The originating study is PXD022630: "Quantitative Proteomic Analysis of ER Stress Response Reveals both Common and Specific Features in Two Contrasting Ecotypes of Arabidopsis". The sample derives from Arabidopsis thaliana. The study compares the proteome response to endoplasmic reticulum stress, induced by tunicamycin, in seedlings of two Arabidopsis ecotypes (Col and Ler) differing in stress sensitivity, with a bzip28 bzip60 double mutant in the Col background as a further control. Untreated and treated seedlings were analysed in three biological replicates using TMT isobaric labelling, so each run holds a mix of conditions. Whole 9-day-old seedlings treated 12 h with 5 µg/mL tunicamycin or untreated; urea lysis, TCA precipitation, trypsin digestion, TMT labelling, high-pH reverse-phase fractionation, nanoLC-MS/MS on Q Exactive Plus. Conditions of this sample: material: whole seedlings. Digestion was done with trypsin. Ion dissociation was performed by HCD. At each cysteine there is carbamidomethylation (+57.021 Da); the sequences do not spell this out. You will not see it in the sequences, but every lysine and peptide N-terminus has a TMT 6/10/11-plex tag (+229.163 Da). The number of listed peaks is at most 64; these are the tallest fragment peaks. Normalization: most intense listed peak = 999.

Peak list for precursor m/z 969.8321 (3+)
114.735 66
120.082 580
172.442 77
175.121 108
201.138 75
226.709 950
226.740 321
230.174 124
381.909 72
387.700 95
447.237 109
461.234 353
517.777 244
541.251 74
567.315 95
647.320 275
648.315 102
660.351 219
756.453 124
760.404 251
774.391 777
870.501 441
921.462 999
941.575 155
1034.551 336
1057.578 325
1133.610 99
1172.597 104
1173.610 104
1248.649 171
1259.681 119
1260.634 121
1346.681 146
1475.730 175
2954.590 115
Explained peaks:
120.082 immonium F
175.121 y1
230.174 tag ion
647.320 y6
648.315 y6 13C
660.351 b4
760.404 y7
774.391 b5
921.462 b6
1034.551 b7
1057.578 y10
1133.610 b8
1172.597 y11
1173.610 y11 13C
1248.649 b9
1346.681 y13
1475.730 y14
Candidate: AETENFLVDAIESSDSPLLGNETAR - 99%
Elemental formula: C121[13C]4H200N31[15N]O47
Calculated mass: 2906.4348 Da
Error: +13.6 ppm
Explained intensity: 58%
Bonds covered: 13 of 24
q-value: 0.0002